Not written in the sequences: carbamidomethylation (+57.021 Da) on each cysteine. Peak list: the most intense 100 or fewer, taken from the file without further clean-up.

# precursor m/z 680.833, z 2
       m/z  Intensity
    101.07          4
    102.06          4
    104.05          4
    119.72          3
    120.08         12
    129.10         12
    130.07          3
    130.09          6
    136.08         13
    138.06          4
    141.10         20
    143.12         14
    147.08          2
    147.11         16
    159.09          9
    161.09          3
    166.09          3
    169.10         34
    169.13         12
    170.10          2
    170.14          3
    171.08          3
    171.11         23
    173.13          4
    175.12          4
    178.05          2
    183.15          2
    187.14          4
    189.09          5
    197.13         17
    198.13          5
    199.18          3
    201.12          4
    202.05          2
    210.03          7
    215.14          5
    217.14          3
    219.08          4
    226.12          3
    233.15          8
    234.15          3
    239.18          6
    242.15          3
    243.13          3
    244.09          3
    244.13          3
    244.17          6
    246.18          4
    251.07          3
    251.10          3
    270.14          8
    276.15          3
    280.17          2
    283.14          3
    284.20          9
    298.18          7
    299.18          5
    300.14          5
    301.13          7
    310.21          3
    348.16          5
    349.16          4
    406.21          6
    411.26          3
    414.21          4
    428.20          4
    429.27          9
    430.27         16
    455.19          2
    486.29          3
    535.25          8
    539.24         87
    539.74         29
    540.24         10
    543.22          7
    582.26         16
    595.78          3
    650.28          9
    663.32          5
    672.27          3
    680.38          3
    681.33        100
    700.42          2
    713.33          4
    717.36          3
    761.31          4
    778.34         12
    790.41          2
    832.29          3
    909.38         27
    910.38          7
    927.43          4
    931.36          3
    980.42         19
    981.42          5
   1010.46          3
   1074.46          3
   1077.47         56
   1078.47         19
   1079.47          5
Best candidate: GLIPAMQDECVK
Match probability: 99%
Alternative assignments: none
Mods: only the fixed ones
Formula: C57H97N15O19S2
Source protein: EF-hand domain-containing protein (PLOB_00045307, A0ABN8PN11)
Neutral mass: 1359.651 Da
Order taken from the database: G1-L2
Fragment assignments:
539.24: y9++
1077.47: y9
169.10: int. PA
539.74: y9++ 13C
909.38: y7
171.11: b2
141.10: int. PA-CO
980.42: y8
1078.47: y9 13C
147.11: y1
143.12: a2
129.10: y1-H2O
778.34: y6
540.24: y9++ 13C2
284.20: b3
650.28: y5
535.25: y4
910.38: y7 13C
543.22: int. PAMQD
130.09: y1-NH3
406.21: y3
300.14: int. PAM
981.42: y8 13C
1079.47: y9 13C2
101.07: imm(Q)
102.06: imm(E)
428.20: int. PAMQ
104.05: imm(M)
761.31: y6-NH3
246.18: y2
595.78: y10++
672.27: int. PAMQDE
244.09: int. QD
170.10: int. PA 13C
455.19: y7++

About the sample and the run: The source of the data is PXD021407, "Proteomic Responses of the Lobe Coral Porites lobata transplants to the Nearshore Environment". Organism of origin: Porites lobata. Sample conditions: material: coral fragment; extract: host S9 post-mitochondrial protein fraction, tryptic digest. Cleavage enzyme: trypsin. The peptide ions were fragmented by HCD; the mass spectrometer was Q Exactive.